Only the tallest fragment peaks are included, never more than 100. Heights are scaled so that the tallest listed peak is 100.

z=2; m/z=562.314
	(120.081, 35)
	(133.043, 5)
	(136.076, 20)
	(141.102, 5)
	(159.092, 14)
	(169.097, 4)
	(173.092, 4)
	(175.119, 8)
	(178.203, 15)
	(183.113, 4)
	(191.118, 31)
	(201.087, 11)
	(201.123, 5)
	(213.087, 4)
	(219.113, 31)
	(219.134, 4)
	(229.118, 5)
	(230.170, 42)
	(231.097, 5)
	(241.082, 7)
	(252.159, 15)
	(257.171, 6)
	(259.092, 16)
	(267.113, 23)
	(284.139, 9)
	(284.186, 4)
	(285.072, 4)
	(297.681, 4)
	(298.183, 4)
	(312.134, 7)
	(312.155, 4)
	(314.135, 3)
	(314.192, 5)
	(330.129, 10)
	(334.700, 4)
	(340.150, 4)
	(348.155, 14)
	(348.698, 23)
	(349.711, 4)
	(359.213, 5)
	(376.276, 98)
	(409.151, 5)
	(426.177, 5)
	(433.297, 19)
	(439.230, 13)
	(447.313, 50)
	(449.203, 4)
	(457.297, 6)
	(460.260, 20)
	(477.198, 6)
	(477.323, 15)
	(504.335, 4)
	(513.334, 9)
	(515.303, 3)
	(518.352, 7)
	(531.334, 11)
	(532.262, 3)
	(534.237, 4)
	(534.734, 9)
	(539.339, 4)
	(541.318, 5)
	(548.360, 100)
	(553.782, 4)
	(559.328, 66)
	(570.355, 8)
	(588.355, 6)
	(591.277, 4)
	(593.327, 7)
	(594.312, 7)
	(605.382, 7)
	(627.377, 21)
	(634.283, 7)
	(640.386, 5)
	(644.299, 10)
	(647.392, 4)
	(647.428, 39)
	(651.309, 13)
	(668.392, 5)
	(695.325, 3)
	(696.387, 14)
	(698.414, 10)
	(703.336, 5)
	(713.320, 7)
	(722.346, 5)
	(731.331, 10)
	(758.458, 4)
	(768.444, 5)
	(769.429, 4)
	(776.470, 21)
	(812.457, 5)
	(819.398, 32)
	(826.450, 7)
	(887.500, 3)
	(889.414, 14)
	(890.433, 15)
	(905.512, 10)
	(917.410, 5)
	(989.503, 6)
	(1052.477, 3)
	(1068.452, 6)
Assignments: 376.28 is y1+, 447.31 is y2+, 548.36 is y3+, 647.43 is y4+, 776.47 is y5+, 905.51 is y6+, 219.11 is b2+, 348.16 is b3+, 477.20 is b4+, 531.33 is y3-NH3+, 758.46 is y5-H2O+, 887.50 is y6-H2O+, 191.12 is a2+, 449.20 is a4+, 330.13 is internal AEE, 120.08 is F immonium, 230.17 is whole tag
Possible peptides:
* FAEEVTAK[+229.1629] [99%]
Monoisotopic mass: 1122.6124 Da
Bond coverage: 6 of 7
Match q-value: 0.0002
Organism: Mus musculus
Stretches of unproven order: F1-A2

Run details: The analysed material came from Mus musculus. Sample conditions: run type: fraction series; material: liver; genotype: Hlcs floxed; time: 24 h fasted; tmt mix: eGFP-injected control and iCre-injected Hlcs liver knockout; fraction: 12. Digested with trypsin. The measurements used Orbitrap Fusion Lumos as the mass spectrometer and HCD for fragmentation.